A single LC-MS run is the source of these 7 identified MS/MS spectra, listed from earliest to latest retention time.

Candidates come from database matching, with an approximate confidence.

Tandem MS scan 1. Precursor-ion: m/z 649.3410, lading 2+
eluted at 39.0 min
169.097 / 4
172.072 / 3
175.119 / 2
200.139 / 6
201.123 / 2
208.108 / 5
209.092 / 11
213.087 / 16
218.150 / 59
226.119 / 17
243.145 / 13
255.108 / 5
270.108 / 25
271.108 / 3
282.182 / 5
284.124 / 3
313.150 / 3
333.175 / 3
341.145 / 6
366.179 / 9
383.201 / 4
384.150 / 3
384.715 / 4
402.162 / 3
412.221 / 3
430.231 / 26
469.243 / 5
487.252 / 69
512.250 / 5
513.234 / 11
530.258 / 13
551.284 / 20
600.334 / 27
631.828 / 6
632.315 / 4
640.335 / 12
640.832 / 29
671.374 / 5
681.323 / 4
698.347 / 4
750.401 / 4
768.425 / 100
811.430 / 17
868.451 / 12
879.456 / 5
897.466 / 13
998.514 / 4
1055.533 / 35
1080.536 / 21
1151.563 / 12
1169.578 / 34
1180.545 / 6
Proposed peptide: KNGTEPALGPDAK (confidence 0.99)
Monoisotopic mass: 1296.6674 Da
Explained intensity: 92%
Bond coverage: 12 of 12
Measured neutral mass: 1296.667 Da
Residues the ladder does not order: none
What each peak is: y8 (768.43); y5 (487.25); y2 (218.15); y11 (1055.53); y12 (1169.58); precursor-NH3^2 (640.83); y6 (600.33); y4 (430.23); GPD internal (270.11); b11 (1080.54); PALGPD internal (551.28); b2-NH3 (226.12); b8 (811.43); PD internal (213.09); b5 (530.26); b2 (243.15); y9 (897.47); b12 (1151.56); precursor-H2O^2 (640.34); b9 (868.45); b5-NH3 (513.23); y2-H2O (200.14); GPDA internal (341.15); b5-H2O (512.25); y7 (671.37); y5-H2O (469.24); PAL internal (282.18); y9-H2O (879.46); y8^2 (384.72); b4-H2O (383.20); b7 (698.35); PA internal (169.10); y10 (998.51); b7-NH3 (681.32); PDA internal (284.12); NGTE internal (402.16); y4-H2O (412.22); y3 (333.18); NG internal (172.07); y2-NH3 (201.12)

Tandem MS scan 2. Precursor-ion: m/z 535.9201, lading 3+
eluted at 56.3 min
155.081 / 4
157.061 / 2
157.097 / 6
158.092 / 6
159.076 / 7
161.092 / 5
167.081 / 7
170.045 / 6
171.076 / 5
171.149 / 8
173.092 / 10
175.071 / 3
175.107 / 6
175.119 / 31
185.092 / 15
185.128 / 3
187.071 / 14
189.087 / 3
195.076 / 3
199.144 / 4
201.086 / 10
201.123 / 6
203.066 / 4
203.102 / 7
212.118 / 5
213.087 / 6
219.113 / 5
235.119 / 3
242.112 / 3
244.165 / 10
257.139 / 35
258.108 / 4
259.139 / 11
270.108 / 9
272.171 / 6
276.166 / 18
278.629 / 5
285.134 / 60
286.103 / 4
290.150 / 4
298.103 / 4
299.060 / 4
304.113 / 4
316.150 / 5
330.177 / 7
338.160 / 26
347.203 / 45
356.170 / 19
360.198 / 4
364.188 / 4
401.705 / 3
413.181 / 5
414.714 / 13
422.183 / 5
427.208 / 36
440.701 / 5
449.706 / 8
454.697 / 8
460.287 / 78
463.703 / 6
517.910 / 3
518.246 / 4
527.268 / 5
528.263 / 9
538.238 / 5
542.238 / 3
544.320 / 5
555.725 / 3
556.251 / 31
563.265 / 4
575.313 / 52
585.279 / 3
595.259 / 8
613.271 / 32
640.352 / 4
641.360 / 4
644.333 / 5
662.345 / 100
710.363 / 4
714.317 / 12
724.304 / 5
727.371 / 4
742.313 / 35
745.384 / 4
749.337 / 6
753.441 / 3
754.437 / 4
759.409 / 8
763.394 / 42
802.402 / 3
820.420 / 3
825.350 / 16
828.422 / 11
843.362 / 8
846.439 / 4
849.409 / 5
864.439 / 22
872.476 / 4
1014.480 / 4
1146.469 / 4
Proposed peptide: HFAAEGETTSDLATR (confidence 0.99)
Monoisotopic mass: 1604.7431 Da
Explained intensity: 79%
Bond coverage: 13 of 14
Measured neutral mass: 1604.738 Da
Residues the ladder does not order: H1-F2
What each peak is: y6 (662.35); y4 (460.29); b2 (285.13); y5 (575.31); y3 (347.20); y7 (763.39); b4 (427.21); a2 (257.14); b7 (742.31); b6 (613.27); y1 (175.12); b5 (556.25); b3-H2O (338.16); y8 (864.44); b3 (356.17); y2 (276.17); b8-H2O (825.35); TT-H2O internal (185.09); EG internal (187.07); a7 (714.32); y2-NH3 (259.14); AE internal (201.09); AT internal (173.09); b6-H2O (595.26); b8 (843.36); TT internal (203.10); EG-CO internal (159.08); y3-NH3 (330.18); b9-H2O^2 (463.70); y1-NH3 (158.09); TT-CO internal (175.11); FA internal (219.11); y6-H2O (644.33); TS-H2O internal (171.08); b5^2 (278.63); SDL internal (316.15); b5-H2O (538.24); TS-CO internal (161.09); b8^2 (422.18); b7-H2O (724.30); b8-H2O^2 (413.18); AEG internal (258.11); SD internal (203.07); TSD internal (304.11); TSD-H2O internal (286.10); FAA internal (290.15); b11 (1146.47); AT-H2O internal (155.08); y7-H2O (745.38); LA internal (185.13); a6 (585.28); SD-CO internal (175.07); TS internal (189.09)

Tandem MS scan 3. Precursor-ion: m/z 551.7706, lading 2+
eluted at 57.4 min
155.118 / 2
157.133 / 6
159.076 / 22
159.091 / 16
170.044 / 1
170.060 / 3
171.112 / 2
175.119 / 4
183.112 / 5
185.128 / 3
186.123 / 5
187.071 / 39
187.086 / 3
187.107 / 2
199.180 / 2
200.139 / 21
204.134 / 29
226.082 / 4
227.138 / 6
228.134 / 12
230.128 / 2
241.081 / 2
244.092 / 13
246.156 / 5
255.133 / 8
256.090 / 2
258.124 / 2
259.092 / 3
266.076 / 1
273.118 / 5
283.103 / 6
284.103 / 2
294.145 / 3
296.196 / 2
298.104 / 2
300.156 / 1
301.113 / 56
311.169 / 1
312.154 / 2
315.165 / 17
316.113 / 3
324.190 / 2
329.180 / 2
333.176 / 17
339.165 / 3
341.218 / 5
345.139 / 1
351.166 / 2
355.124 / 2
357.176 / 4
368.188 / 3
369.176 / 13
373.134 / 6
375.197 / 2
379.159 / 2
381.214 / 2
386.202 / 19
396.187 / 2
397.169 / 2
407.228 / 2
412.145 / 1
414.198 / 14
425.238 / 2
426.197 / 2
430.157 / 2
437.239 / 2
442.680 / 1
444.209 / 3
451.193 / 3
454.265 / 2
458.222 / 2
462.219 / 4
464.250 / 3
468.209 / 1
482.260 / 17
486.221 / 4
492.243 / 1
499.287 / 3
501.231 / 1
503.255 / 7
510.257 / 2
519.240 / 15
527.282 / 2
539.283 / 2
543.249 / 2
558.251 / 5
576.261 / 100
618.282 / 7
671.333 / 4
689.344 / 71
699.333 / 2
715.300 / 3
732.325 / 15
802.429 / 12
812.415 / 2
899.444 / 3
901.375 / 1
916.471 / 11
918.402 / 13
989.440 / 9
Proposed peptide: GENLLGGEEGK (confidence 0.99)
Monoisotopic mass: 1101.5302 Da
Explained intensity: 71%
Bond coverage: 8 of 10
Measured neutral mass: 1101.527 Da
Residues the ladder does not order: G1-E2, G10-K11
What each peak is: y6 (576.26); y7 (689.34); b3 (301.11); b2 (187.07); y2 (204.13); a2 (159.08); NL-CO internal (200.14); a4 (386.20); y3 (333.18); y3-H2O (315.17); y5 (519.24); b4 (414.20); EN internal (244.09); y8 (802.43); NL internal (228.13); y9 (916.47); GGEE internal (373.13); b3-H2O (283.10); a3 (273.12); y6-H2O (558.25); y2-H2O (186.12); NLL internal (341.22); ENL internal (357.18); EN-H2O internal (226.08); y4 (462.22); y7-H2O (671.33); GEE internal (316.11); y4-H2O (444.21); a5 (499.29); y9-NH3 (899.44); EE internal (259.09); ENL-H2O internal (339.17); b4-H2O (396.19); EE-H2O internal (241.08); b5 (527.28); b5-NH3 (510.26); b4-NH3 (397.17); y2-NH3 (187.11); GEE-H2O internal (298.10); LG internal (171.11); y5-H2O (501.23)

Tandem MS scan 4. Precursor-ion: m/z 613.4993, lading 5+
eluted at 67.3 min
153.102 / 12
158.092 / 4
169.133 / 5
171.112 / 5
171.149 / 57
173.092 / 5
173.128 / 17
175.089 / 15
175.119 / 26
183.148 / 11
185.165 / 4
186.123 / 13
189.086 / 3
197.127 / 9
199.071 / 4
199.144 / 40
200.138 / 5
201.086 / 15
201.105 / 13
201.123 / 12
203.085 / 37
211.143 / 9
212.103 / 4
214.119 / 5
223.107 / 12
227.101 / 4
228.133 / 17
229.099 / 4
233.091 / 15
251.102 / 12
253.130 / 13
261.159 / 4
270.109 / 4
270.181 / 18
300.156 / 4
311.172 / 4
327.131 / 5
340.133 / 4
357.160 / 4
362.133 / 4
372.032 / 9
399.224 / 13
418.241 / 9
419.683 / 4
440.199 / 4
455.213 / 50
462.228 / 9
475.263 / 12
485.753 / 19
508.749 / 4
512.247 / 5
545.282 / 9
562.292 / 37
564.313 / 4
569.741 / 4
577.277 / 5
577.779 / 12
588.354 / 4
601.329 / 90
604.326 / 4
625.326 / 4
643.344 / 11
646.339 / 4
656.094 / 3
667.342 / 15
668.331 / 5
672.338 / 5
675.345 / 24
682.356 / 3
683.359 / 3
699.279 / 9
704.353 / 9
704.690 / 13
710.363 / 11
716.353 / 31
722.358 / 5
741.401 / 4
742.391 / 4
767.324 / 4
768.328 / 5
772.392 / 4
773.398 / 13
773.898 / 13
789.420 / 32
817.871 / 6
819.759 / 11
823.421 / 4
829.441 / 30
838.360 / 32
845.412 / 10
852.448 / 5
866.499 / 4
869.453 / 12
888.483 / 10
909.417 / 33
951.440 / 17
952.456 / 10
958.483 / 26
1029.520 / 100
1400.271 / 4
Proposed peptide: YSEPMGATVQGPDGKPVPVHM(ox)GSHGIGVSR (confidence 0.90)
Monoisotopic mass: 3062.4702 Da
Explained intensity: 17%
Bond coverage: 10 of 29
Measured neutral mass: 3062.460 Da
Residues the ladder does not order: Y1-S2, E3-Q10, G11-K15, P16-V17, P18-V19, G22-H24, G25-I26, G27-S29
What each peak is: y14-NH3^2 (716.35); y1 (175.12); y13^2 (675.35); b2-H2O (233.09); y20^3 (667.34); y15^2 13C (773.90); y15^2 (773.40); y9 (869.45); b2 (251.10); a2 (223.11); y13-CH4SO^2 (643.34); y4 (418.24); y11-CH4SO^2 (545.28); y11^2 (577.28); b3-H2O (362.13); y15-CH4SO^2 (741.40); y10^2 (508.75); y6 (588.35); y1-NH3 (158.09)
Probably mixed in: MQAHGQGGAIVNLSSAAAR (3+, m/z 613.65): y5 (475.26); y6 (562.29); b8 (767.32); y8 (789.42); b9 (838.36); y9 (888.48); b10 (951.44)

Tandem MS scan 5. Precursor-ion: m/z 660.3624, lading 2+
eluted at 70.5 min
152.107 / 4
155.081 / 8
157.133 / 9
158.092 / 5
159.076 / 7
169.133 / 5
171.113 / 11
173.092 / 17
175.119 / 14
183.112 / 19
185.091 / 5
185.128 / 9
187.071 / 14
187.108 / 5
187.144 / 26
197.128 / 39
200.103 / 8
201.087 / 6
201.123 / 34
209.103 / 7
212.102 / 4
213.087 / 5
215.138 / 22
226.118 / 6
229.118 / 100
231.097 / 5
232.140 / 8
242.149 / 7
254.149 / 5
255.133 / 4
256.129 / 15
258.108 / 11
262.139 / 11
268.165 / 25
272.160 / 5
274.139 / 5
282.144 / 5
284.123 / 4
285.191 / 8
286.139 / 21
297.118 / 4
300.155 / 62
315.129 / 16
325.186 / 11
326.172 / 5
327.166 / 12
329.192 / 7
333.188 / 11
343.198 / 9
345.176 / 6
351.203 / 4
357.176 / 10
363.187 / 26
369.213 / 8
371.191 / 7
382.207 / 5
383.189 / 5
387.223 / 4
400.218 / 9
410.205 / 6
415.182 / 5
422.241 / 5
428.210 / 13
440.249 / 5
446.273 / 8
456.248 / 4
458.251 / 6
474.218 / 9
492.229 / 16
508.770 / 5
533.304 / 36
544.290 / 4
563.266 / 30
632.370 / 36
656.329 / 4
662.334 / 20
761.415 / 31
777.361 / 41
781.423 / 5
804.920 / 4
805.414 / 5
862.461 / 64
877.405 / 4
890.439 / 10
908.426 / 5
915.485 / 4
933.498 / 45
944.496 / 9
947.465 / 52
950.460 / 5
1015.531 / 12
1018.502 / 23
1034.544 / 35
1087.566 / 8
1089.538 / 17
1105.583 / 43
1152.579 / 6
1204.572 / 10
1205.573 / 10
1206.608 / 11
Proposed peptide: LTATATEVSLTGR (confidence 0.99)
Monoisotopic mass: 1318.7092 Da
Explained intensity: 37%
Bond coverage: 11 of 12
Measured neutral mass: 1318.710 Da
Residues the ladder does not order: L1-T2
What each peak is: y8 (862.46); y9 (933.50); y11 (1105.58); b2-H2O (197.13); y6 (632.37); y5 (533.30); y10 (1034.54); y7 (761.42); a2 (187.14); b3-H2O (268.17); b2 (215.14); TAT-H2O internal (256.13); y1 (175.12); y3 (333.19); y4 (446.27); y2 (232.14); b4-H2O (369.21); y11-H2O (1087.57); TATA internal (345.18); y9-H2O^2 (458.25); y10-H2O^2 (508.77); TAT internal (274.14); LTG-H2O internal (254.15); y1-NH3 (158.09); LTG internal (272.16); b5-H2O (440.25); y11-H2O^2 (544.29); b4 (387.22); y9-H2O (915.49)
Probably mixed in: LDAAGIDVAETDK (2+, m/z 659.33): b2 (229.12); y2 (262.14); b3 (300.16); y3 (363.19); b4 (371.19); b5 (428.21); y4 (492.23); y5 (563.27); y6 (662.33); y7 (777.36); y8 (890.44); y9 (947.47); y10 (1018.50); y11 (1089.54); y12 (1204.57)

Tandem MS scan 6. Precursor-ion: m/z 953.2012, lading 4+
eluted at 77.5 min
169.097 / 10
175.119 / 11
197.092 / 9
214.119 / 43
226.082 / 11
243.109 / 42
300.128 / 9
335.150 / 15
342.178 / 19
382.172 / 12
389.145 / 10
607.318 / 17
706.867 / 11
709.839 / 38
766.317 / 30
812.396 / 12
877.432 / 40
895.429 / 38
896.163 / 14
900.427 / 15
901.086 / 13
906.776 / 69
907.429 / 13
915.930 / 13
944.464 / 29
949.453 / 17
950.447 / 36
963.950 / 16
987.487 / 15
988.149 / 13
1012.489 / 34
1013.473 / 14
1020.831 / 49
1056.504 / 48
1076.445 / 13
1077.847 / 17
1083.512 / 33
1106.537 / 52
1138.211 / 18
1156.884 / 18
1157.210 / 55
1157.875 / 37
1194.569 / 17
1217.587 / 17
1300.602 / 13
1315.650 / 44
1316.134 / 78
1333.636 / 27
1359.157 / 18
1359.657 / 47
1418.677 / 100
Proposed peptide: VNQGYGMTELSPVSHVSPHGEGKPGASGVAISNTEC(cam)R (confidence 0.90)
Monoisotopic mass: 3808.7897 Da
Explained intensity: 61%
Bond coverage: 16 of 36
Measured neutral mass: 3808.776 Da
Residues the ladder does not order: V1-N2, G4-Y5, G6-M7, T8-L10, P12-V13, S14-S17, G20-K23, P24-S27, G28-V29, A30-I31, S32-E35
What each peak is: y14 (1418.68); y34^3 13C (1157.21); y10 (1106.54); y30^3 (1020.83); y27^2 13C (1359.66); y26^2 (1315.65); b2 (214.12); NQ internal (243.11); y26^3 (877.43); y14^2 (709.84); y18^2 (895.43); y8 (950.45); y20^2 (1012.49); y32^3 (1083.51); y6 (766.32); b3 (342.18); y34^3 (1156.88); y27^2 (1359.16); y24^2 (1217.59); PVSHVS internal (607.32); y19^2 (963.95); y2 (335.15); b26-NH3^2 (1300.60); b4-NH3 (382.17); y1 (175.12); b2-NH3 (197.09)

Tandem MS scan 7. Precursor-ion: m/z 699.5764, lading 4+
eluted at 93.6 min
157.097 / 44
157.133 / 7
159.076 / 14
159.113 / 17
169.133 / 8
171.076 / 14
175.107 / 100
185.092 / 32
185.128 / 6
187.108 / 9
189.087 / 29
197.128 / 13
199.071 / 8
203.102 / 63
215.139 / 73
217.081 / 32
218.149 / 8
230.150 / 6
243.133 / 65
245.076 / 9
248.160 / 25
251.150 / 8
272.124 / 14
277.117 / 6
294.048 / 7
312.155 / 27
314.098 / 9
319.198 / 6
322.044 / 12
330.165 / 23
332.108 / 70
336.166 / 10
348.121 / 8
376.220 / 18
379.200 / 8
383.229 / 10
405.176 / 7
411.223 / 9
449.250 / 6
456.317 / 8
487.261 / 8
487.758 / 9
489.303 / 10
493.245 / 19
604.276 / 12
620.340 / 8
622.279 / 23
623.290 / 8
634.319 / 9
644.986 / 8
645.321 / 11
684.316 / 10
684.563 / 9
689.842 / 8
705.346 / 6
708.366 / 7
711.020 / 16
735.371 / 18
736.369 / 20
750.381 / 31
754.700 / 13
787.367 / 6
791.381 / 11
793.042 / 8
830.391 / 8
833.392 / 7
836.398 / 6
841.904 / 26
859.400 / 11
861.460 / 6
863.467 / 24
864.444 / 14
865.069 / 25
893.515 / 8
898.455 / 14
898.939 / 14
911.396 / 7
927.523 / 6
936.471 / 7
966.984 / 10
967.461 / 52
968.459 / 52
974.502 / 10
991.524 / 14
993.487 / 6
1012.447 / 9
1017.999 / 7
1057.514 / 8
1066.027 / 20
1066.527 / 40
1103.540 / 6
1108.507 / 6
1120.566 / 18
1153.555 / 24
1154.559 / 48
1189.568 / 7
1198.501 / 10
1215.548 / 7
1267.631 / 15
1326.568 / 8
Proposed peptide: TTSEDMPTHLTGEQFEQLKENMTK (confidence 0.99)
Monoisotopic mass: 2794.2790 Da
Explained intensity: 41%
Bond coverage: 16 of 23
Measured neutral mass: 2794.276 Da
Residues the ladder does not order: S3-E4, P7-T8, G12-Q14, K19-E20, T23-K24
What each peak is: a2 (175.11); SED internal (332.11); b2 (203.10); b2-H2O (185.09); y6 (750.38); y14^2 (841.90); y22^3 (865.07); y2 (248.16); y7 (863.47); y18^2 (1066.03); y4 (493.25); y9 (1120.57); y18^3 (711.02); y10 (1267.63); y8 (991.52); y15^2 (898.46); b3-H2O (272.12); y19^3 (754.70); y5-H2O (604.28); y13^2 (791.38); y16^3 13C (645.32); PTH internal (336.17); y8-NH3 (974.50); y16^2 (966.98); SED-H2O internal (314.10); y10^2 (634.32); y8-H2O^2 (487.26); y3 (379.20); y11-NH3^2 (689.84); y16^3 (644.99); y18-NH3^2 (1057.51); y20^3 (793.04); y14-NH3^2 (833.39); EQF internal (405.18); y2-H2O (230.15); y9-NH3 (1103.54); PTHL internal (449.25)
Probably mixed in: LESVTMDMLGTAK (2+, m/z 698.34): y2 (218.15); b2 (243.13); y3 (319.20); b3 (330.17); y4 (376.22); y5 (489.30); y6 (620.34); y7 (735.37); y9 (967.46); y10 (1066.53); y11 (1153.56)

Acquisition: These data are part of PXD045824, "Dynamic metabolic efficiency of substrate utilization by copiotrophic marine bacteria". The study's record names Alteromonas macleodii and Ruegeria pomeroyi DSS-3. Conditions of this sample: strain: DSS-3; material: cells; medium: acetate. Proteolysis was carried out with trypsin. Acquisition instrument: Orbitrap Fusion.